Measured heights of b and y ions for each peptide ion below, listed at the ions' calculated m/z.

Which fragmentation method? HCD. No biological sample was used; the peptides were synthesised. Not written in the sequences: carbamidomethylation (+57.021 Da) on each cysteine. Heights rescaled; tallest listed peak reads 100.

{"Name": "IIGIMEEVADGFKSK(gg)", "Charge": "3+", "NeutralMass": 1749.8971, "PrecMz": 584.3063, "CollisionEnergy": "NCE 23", "productMz": [227.175, 261.156, 284.197, 340.690, 348.188, 397.281, 398.203, 433.722, 476.283, 483.256, 528.321, 547.777, 612.299, 623.351, 657.364, 677.819, 680.373, 734.361, 762.872, 786.407, 795.400, 819.414, 866.437, 885.475, 956.512, 965.505, 1094.548], "int": [23, 2, 5, 2, 5, 4, 4, 6, 5, 2, 2, 1, 3, 5, 2, 18, 13, 8, 100, 13, 19, 17, 15, 8, 2, 3, 1], "annotation": ["b2", "y1", "b3", "y5++", "y2", "b4", "y6++", "y7++", "y3", "y8++", "b5", "y9++", "y10++", "y4", "b6", "y11++", "y5", "y12++", "y13++", "b7", "y6", "y14++", "y7", "b8", "b9", "y8", "y9"]}

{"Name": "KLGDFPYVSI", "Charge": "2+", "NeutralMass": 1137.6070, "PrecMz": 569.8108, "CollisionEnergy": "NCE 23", "productMz": [132.102, 219.134, 318.202, 329.682, 411.213, 414.235, 460.747, 504.263, 561.303, 578.318, 658.356, 725.387, 821.419, 920.488, 1007.520], "int": [13, 92, 5, 3, 3, 2, 6, 14, 12, 6, 2, 2, 30, 100, 19], "annotation": ["y1", "y2", "y3", "b6++", "b7++", "b4", "b8++", "b9++", "b5", "y5", "b6", "y6", "b7", "b8", "b9"]}

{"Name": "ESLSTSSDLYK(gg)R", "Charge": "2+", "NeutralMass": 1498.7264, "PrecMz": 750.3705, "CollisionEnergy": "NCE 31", "productMz": [175.119, 217.082, 330.166, 417.198, 417.257, 491.751, 542.275, 580.320, 585.791, 642.333, 693.404, 808.431, 895.463, 982.495, 1083.543, 1170.575, 1283.659], "int": [16, 23, 12, 6, 16, 5, 8, 25, 7, 6, 28, 26, 56, 100, 72, 88, 7], "annotation": ["y1", "b2", "b3", "b4", "y2", "y7++", "y8++", "y3", "y9++", "y10++", "y4", "y5", "y6", "y7", "y8", "y9", "y10"]}